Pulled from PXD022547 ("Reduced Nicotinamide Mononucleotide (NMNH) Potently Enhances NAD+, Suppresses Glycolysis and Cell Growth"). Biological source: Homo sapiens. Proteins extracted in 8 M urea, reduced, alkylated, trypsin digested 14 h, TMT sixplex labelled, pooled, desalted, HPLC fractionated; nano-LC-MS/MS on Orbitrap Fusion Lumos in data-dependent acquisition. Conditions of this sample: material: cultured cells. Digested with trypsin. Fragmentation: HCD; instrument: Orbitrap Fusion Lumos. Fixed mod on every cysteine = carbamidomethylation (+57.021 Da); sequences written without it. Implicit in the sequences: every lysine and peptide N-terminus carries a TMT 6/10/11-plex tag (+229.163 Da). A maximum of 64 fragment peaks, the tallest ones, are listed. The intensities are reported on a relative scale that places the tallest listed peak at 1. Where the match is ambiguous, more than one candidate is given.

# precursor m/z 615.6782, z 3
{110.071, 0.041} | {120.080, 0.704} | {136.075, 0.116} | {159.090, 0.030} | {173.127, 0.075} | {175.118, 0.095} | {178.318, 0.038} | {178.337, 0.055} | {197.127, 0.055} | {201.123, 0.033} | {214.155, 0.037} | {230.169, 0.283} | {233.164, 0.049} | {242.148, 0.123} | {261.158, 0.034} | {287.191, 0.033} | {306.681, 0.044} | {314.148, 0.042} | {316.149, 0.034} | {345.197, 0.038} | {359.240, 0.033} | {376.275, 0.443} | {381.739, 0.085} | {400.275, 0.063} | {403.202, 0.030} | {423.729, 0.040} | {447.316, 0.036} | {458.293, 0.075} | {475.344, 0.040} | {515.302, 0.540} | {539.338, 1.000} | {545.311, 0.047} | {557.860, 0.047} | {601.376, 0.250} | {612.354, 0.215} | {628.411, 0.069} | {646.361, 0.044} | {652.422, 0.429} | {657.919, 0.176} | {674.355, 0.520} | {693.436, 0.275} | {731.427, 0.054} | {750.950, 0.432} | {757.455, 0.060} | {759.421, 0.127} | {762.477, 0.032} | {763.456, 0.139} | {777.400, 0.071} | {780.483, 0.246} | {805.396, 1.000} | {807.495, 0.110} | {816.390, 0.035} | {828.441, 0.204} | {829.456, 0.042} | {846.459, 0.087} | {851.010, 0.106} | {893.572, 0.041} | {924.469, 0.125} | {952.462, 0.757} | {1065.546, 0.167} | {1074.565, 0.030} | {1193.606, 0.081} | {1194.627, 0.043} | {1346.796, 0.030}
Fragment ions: 376.275 is y1 +K; 539.338 is y2 +Y; 652.422 is y3 +I; 780.483 is y4 +Q; 893.572 is y5 +L; 345.197 is b1 +D; 545.311 is b3 +IS; 674.355 is b4 +E; 805.396 is b5 +M; 952.462 is b6 +F; 1065.546 is b7 +L; 1193.606 is b8 +Q; 763.456 is y4-17; 646.361 is a4; 777.400 is a5; 924.469 is a6; 173.127 is internal-IS-28; 201.123 is internal-IS; 214.155 is internal-LQ-28; 233.164 is internal-FL-28; 242.148 is internal-LQ; 261.158 is internal-FL; 120.080 is imm(F); 136.075 is imm(Y); 230.169 is cleaved tag
Potential peptides:
#1 DISEMFLQIYK (prob. 99%)
Modified residues: only the fixed ones
Chemical formula: C80[13C]8H139N15[15N]2O23S
Mass error: -1.7 ppm
Explained intensity: 63%
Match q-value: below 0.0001
Species: Homo sapiens
Measured neutral mass: 1844.013 Da